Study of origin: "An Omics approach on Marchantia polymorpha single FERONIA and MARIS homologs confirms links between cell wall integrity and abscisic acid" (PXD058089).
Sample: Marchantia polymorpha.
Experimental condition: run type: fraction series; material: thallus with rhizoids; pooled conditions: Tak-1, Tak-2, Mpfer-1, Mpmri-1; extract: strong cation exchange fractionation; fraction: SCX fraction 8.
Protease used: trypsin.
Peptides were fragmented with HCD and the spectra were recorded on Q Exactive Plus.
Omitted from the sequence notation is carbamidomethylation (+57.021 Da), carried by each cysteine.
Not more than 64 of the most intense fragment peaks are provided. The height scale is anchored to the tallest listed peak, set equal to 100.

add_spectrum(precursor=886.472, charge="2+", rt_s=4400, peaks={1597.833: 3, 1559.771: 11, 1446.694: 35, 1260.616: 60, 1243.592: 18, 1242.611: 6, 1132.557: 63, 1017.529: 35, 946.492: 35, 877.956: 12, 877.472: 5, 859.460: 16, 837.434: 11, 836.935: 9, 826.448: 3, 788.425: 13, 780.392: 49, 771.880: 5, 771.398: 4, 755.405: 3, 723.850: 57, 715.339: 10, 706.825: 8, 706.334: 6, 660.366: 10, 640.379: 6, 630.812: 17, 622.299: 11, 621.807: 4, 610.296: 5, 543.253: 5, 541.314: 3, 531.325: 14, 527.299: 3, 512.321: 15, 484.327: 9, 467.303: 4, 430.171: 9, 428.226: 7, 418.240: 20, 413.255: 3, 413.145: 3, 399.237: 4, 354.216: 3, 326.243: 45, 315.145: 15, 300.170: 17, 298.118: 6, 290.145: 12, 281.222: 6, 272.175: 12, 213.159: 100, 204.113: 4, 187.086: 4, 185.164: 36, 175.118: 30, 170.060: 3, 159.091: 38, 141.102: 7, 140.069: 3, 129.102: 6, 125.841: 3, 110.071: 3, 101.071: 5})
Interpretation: VLLWQDASAQEIKDR (very high)
Modifications: none | Formula: C78H126N22O25 | Monoisotopic mass: 1770.9264 Da | Bond coverage: 14 of 14 | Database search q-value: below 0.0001 | Measured neutral mass: 1770.929 Da | Residues the ladder does not order: none
Fragment ions: immonium Q 101.071 | immonium W 159.091 | y1+ 175.118 | a2+ 185.164 | b2+ 213.159 | internal LW-CO 272.175 | y2+ 290.145 | internal LW 300.170 | internal WQ 315.145 | b3+ 326.243 | internal LLW 413.255 | y3+ 418.240 | internal LWQ 428.226 | internal WQD 430.171 | a4+ 484.327 | b4+ 512.321 | y4+ 531.325 | internal LLWQ 541.314 | internal LWQD 543.253 | y11-H2O++ 621.807 | y11-NH3++ 622.299 | y11++ 630.812 | b5+ 640.379 | y5+ 660.366 | y12-NH3++ 715.339 | y12++ 723.850 | b6+ 755.405 | y6-NH3+ 771.398 | y13-NH3++ 771.880 | y13++ 780.392 | y6+ 788.425 | b7+ 826.448 | y14++ 836.935 | y14++ 13C 837.434 | y7+ 859.460 | precursor-NH3++ 877.956 | y8+ 946.492 | y9+ 1017.529 | y10+ 1132.557 | y11-H2O+ 1242.611 | y11-NH3+ 1243.592 | y11+ 1260.616 | y12+ 1446.694 | y13+ 1559.771